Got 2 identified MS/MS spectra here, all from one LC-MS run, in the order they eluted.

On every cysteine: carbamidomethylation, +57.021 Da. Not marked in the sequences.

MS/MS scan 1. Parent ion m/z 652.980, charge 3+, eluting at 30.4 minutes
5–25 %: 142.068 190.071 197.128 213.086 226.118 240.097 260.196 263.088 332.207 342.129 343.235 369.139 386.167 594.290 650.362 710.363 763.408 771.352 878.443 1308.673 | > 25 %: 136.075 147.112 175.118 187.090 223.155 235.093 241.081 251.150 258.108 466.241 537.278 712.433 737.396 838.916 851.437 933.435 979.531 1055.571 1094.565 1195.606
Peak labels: 537.278 y4+, 235.093 a2+, 175.118 y1+, 737.396 y6+, 1195.606 y10+, 851.437 y7+, 258.108 int(QE), 838.916 y14-NH3++, 979.531 y8+, 466.241 y3+, 136.075 Y immonium, 1094.565 y9+, 240.097 int(QE-H2O), 650.362 y5+, 263.088 b2+, 386.167 int(QEQ), 710.363 y12-NH3++
Best match: MMQEQITDKNSLAYQR at M+1 (90%)
Formula: C81H134N24O28S2

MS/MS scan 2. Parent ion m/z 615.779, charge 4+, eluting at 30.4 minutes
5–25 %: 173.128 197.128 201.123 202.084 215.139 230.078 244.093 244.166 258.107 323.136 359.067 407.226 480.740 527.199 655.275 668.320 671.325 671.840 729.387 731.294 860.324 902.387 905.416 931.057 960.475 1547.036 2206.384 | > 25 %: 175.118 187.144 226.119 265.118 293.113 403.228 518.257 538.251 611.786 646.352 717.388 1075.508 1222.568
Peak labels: 265.118 a2+, 175.118 y1+, 717.388 y6+, 518.257 y4+, 1075.508 y9+, 1222.568 y10+, 611.786 y10++, 187.144 int(TI-CO), 646.352 y5+, 403.228 y3+, 538.251 y9++, 293.113 b2+, 960.475 y8+, 480.740 y8++, 197.128 int(TI-H2O), 244.093 int(NE), 230.078 int(DN), 905.416 y16++, 215.139 int(TI)
Best match: YEDNKGSNDTIFDNEAKDVER at M+1 (90%)
Formula: C102H155N29O42

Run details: The sample originates from Homo sapiens. Sample details: clinical group: rheumatoid arthritis; material: CD4+ T cells; treatment: tocilizumab; time: 4 months; method: LC-MS/MS Q Exactive. The peptides result from digestion with trypsin. The technique used to fragment the peptides was HCD.